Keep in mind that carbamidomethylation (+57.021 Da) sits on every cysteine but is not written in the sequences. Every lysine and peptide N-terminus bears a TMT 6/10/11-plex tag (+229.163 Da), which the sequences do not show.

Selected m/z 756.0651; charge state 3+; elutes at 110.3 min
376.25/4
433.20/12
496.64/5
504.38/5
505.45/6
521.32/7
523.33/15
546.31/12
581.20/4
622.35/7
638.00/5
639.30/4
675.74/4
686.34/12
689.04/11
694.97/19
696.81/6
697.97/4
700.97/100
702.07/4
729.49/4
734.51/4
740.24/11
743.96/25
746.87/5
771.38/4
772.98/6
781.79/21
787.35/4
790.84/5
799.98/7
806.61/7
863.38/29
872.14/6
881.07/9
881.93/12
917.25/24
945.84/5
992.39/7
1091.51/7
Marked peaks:
523.33 y2
686.34 y3
787.35 y4
638.00 y9^2
992.39 b6
1091.51 b7
546.31 b7^2
639.30 b9^2
696.81 b10^2
740.24 b11^2
790.84 b12^2
781.79 b12-H2O^2
863.38 b13-H2O^2
Sequences that fit:
1. VLNSYWVGEDSTYKF, 90%
Modified residues: only the fixed ones | Chemical formula: C101[13C]8H158N20[15N]2O30 | Source protein: Large ribosomal subunit protein eL15 (Rpl15, Q9CZM2) | Order not shown by the fragments: V1-W6, G8-E9, K14-F15

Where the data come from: The sample material stems from Mus musculus. Sample details: material: liver; strain: Collaborative Cross inbred strains (mixed); mixed: 10 Collaborative Cross mice of both sexes plus pooled reference channel. The protein sample was treated with trypsin for digestion. MS/MS on Orbitrap Fusion Lumos, fragmentation by CID. Fragment masses are of low resolution, good to about 0.5 m/z.